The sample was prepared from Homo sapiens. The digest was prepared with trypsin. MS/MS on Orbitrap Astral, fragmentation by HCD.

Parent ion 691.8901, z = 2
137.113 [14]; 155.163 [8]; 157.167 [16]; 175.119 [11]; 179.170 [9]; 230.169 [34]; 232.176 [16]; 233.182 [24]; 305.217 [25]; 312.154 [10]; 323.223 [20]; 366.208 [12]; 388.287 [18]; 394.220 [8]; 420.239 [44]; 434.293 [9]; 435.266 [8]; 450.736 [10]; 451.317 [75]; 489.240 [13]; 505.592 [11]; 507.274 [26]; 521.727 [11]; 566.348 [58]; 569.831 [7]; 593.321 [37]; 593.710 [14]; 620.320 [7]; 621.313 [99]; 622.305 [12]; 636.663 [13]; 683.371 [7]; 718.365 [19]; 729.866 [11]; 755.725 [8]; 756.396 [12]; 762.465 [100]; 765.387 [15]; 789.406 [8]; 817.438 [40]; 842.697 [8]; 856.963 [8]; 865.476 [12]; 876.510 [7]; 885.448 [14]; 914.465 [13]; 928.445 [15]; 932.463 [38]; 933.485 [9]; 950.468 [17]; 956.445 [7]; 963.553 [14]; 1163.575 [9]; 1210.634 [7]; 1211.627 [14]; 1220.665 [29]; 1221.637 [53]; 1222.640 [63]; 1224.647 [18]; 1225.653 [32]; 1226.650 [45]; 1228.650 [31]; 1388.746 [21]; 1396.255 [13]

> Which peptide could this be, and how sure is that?
(+304.21)-DSNPVDK(+304.21), probability 0.99

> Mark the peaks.
y4 (762.47), b3 (621.31), y1 (451.32), y2 (566.35), b1 (420.24), b5 (817.44), b6 (932.46), a3 (593.32), b2 (507.27), b4 (718.37), y6 (963.55), b6-H2O (914.47), internal-PVD (312.15), y1-NH3 (434.29), precursor-NH3++ (683.37), y5 (876.51)

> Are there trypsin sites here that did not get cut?
Zero.

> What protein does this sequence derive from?
Dedicator of cytokinesis protein 6 (DOCK6, Q96HP0), residues 1804 to 1810; the same sequence is also encoded elsewhere (other genes: 1).

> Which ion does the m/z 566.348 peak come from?
m/z 566.348 is assigned as y2, that is, the last 2 residues (DK), charge 1+.